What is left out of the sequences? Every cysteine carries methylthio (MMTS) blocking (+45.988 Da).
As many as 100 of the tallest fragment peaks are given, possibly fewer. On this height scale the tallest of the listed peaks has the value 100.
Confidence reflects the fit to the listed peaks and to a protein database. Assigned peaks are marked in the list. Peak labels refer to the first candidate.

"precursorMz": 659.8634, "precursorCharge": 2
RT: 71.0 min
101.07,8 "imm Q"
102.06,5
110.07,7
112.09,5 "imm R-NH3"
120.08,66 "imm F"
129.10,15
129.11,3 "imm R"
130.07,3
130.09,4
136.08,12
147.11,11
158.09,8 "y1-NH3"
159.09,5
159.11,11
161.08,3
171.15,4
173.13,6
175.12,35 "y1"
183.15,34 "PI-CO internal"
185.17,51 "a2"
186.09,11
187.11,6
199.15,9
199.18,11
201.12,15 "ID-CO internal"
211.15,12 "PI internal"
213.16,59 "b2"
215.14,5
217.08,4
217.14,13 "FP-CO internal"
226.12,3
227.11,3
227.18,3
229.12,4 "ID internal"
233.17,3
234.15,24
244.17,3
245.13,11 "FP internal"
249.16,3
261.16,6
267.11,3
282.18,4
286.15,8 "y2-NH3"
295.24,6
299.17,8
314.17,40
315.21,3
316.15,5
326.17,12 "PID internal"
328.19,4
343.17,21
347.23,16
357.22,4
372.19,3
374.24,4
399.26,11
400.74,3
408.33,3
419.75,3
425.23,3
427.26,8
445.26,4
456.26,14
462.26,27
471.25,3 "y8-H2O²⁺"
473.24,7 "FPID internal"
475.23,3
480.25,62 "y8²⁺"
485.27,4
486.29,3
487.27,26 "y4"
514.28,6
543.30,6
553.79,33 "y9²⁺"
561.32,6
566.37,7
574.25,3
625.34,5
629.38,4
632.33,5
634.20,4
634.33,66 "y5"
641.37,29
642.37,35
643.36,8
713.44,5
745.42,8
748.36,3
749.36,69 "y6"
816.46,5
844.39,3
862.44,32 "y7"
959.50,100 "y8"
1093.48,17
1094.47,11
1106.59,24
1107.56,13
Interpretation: LVFPIDFPSQR - 0.99
Elemental formula: C63H95N15O16
Theoretical neutral mass: 1317.7081 Da
Mass error: +3.1 ppm
Share of listed intensity explained: 56%
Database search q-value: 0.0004
Species: Saccharomyces cerevisiae
Precursor neutral mass: 1317.712 Da
Stretches of unproven order: L1-V2, P8-Q10

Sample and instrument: The sample is from Saccharomyces cerevisiae. Conditions of this sample: material: mitochondria; method: Orbitrap Exploris 480, DDA positive mode. Digest: trypsin.